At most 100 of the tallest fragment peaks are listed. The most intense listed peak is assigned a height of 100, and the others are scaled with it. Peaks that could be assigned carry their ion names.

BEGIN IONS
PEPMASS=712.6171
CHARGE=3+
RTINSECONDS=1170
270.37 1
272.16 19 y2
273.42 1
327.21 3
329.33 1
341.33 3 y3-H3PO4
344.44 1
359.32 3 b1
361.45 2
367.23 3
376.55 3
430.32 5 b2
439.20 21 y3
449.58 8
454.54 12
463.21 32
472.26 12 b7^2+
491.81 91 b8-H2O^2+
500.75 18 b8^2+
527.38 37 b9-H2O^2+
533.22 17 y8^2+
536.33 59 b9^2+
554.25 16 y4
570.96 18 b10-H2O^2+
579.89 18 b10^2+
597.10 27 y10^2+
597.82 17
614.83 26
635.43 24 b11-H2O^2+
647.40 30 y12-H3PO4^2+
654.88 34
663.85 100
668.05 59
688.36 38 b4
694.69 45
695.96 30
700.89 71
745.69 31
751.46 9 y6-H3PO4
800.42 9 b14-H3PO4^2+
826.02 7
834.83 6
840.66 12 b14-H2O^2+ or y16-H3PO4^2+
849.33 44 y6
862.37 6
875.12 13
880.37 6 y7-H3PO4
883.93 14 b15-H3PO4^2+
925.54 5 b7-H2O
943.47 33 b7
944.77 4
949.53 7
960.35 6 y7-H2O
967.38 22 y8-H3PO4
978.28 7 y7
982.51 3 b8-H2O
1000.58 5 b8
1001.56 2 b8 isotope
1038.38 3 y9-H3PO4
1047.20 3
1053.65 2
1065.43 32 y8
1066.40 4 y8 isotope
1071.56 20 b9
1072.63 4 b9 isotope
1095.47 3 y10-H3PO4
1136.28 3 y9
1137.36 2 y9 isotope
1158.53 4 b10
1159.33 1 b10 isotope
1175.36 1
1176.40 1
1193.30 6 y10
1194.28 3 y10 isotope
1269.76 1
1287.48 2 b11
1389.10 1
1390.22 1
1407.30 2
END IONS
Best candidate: (tmt)-EAEEGPTGASES(ph)QDS(ph)PR
Confidence: firm
Monoisotopic mass: 2134.8296 Da
Error: -0.1 ppm
Share of listed intensity explained: 57%
Backbone bonds with an ion: 11 of 16
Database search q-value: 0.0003
Protein: SH3 and PX domain-containing protein 2A (SH3PXD2A, Q5TCZ1)
Position in protein: 533-549
Taxon: Homo sapiens
Order not shown by the fragments: G5-T7, S12-Q13, P16-R17

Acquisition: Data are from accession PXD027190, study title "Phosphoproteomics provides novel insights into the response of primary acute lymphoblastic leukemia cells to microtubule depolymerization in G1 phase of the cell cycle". The sample was prepared from Homo sapiens. Sample conditions: strain: ALL-5 primary acute lymphoblastic leukemia cells; material: cells (G1 phase, elutriated); health: acute lymphoblastic leukemia; medium: Iscove's Modified Dulbecco's Medium with supplements; extract: phosphopeptide enriched (TiO2 and Fe-NTA). Cleavage enzyme: trypsin. The instrument used was Orbitrap Fusion Lumos. Fragment masses are of low resolution, good to about 0.5 m/z.